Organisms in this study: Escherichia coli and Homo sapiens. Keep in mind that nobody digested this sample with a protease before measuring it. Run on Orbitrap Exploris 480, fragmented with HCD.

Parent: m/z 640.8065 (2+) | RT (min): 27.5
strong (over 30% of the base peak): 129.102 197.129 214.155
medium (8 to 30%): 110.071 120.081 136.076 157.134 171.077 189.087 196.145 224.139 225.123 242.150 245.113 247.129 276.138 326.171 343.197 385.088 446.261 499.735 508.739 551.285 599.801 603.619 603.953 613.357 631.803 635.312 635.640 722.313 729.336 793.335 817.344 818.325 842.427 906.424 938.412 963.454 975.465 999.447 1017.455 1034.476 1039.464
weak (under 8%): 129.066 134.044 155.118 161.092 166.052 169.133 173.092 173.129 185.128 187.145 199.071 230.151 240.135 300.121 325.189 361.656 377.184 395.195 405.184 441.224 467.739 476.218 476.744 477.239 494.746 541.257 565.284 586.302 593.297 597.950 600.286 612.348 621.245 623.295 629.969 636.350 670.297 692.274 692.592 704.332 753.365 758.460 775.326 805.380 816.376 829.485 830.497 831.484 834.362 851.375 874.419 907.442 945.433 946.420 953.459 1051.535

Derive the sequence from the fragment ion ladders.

Converting the precursor at m/z 640.8065 (2+) to neutral mass gives 1279.598 Da.

y ladder as read from the C-terminus, with water plus a proton (19.018) as the base:
y1 134.044: +115.026 = D
y2 247.129: +113.085 = L/I
y4 446.261: +199.132 = a gap that could be A + K
y5 593.297: +147.036 = M(+15.99)
y7 851.375: +258.078 = a mass that would fit E + E
y8 938.412: +87.037 = S
y9 1039.464: +101.052 = T
Remaining mass between the last y ion and MH+: 241.14 = a gap that could be L/I + Q

b series, read from the N-terminus, starting from a proton (1.007):
b2 242.150: +241.143 = a gap that could be L/I + Q
b3 343.197: +101.047 = T
b ion 963.454: +620.257 = residues left unassigned
b ion 1034.476: +71.022 = A
Step from the final b ion to the whole peptide (MH+ - H2O): 228.12 = a gap that could be D + L/I, or E + V

From b 963.454, y 446.261 and the neutral mass: 128.10 = K

So far the sequence reads {241.143}TS{258.078}M(+15.99)KALD, with masses in place of the unread parts. L is written for L/I.

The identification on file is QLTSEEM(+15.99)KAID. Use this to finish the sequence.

QL weighs 241.143, for the gap of 241.143.
EE weighs 258.085, for the gap of 258.078.
The peptide's calculated mass is 1279.597 Da.

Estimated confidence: 0.99
Identified fragments: y1 134.044, a2 214.155, b2-H2O 224.139, b2-NH3 225.123, b2 242.150, y2 247.129, b3-H2O 325.189, b3-NH3 326.171, b3 343.197, y4 446.261, internal EM(+15.99)KA 476.218, b9-H2O^2 508.739, b5-H2O 541.257, b10-H2O^2 565.284, y5 593.297, precursor-H2O^2 631.803, b6-H2O 670.297, y6-H2O 704.332, b7-H2O 817.344, b7-NH3 818.325, y7-NH3 834.362, y7 851.375, y8-CH4SO 874.419, y8 938.412, b8-H2O 945.433, b8-NH3 946.420, b8 963.454, y9-CH4SO 975.465, b9-NH3 1017.455, b9 1034.476, y9 1039.464